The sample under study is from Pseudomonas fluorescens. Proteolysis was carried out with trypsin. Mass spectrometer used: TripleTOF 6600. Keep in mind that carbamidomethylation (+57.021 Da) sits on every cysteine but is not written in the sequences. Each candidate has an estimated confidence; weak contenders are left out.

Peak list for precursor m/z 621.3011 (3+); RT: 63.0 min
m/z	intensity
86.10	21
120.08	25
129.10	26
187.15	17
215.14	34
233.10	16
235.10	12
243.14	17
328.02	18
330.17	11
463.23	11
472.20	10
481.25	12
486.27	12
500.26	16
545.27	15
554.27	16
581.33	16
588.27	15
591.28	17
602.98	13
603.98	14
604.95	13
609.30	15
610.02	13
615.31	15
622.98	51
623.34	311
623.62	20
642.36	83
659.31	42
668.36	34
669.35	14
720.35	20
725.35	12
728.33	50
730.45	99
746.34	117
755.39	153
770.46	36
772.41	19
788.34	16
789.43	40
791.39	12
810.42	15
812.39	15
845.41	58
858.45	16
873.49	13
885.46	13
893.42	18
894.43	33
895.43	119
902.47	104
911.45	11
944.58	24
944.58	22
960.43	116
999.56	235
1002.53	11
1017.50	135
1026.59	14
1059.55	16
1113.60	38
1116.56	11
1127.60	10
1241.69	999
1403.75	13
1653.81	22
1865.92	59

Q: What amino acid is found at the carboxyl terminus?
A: K, that is, lysine.

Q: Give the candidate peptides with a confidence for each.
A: DRTQSASVDFSSTSFVK
ID confidence: 99%

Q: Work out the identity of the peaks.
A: 581.33 y5; 668.36 y6; 755.39 y7; 902.47 y8; 1017.50 y9; 1116.56 y10; 588.27 b5; 659.31 b6; 746.34 b7; 845.41 b8; 960.43 b9; 554.27 b10++; 728.33 b7-H2O; 472.20 b9-NH3++; 615.31 p-H2O+++; 120.08 Imm-F

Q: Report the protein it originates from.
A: UDP-3-O-acyl-N-acetylglucosamine deacetylase (lpxC, Q3K750), residues 167 to 183.

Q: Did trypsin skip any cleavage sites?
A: Missed cleavage count: 1; located after R2.

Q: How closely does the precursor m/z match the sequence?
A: The error is -2.1 ppm, given a calculated m/z of 621.3024.